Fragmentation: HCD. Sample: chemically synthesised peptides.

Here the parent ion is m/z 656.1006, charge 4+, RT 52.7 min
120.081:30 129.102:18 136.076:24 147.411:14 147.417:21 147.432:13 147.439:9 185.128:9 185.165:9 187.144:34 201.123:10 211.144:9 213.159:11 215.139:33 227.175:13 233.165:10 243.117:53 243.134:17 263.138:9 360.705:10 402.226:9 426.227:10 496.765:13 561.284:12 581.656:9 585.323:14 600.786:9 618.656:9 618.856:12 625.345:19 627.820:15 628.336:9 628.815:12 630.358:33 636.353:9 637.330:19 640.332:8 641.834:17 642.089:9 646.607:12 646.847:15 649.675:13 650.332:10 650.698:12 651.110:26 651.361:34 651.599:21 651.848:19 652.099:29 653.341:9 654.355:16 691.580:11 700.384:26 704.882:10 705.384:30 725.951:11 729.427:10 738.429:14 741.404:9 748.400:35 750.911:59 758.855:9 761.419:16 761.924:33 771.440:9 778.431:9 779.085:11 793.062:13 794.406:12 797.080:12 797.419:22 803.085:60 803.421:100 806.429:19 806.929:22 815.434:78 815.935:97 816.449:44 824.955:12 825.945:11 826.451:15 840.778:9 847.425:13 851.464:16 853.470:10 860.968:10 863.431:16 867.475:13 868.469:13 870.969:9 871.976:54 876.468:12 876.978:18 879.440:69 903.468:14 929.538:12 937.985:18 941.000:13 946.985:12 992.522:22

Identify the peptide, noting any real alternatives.
TLYRDVMLETYGHLLSVGNQIAK
Certainty: 0.99

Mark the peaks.
y1-H2O 129.102, imm(Y) 136.076, a2 187.144, y2-NH3 201.123, b2 215.139, b8²⁺ 496.765, b9²⁺ 561.284, y16³⁺ 581.656, y12²⁺ 618.856, y6 630.358, prec-H2O⁴⁺ 651.599, prec-NH3⁴⁺ 651.848, prec-NH3⁴⁺ isotope 652.099, y13²⁺ 700.384, y7 729.427, b6 748.400, y14²⁺ 750.911, y21³⁺ 803.085, y21³⁺ isotope 803.421, y15-H2O²⁺ 806.429, y15-NH3²⁺ 806.929, y15²⁺ 815.434, y15²⁺ isotope 815.935, y8 816.449, y22³⁺ 840.778, y16²⁺ 871.976, b7 879.440, b15²⁺ 903.468, y9 929.538, b16-H2O²⁺ 937.985, b16²⁺ 946.985, b8 992.522

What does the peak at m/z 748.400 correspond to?
m/z 748.400 is identified as b6, representing the first 6 residues (TLYRDV), charge 1+.

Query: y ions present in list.
y6, y7, y8, y9, y12, y13, y14, y15, y16, y21 and y22.

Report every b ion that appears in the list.
b2, b6, b7, b8, b9, b15 and b16.

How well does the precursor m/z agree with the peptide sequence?
The theoretical value, m/z 656.0994, yields a relative error of +1.9 ppm.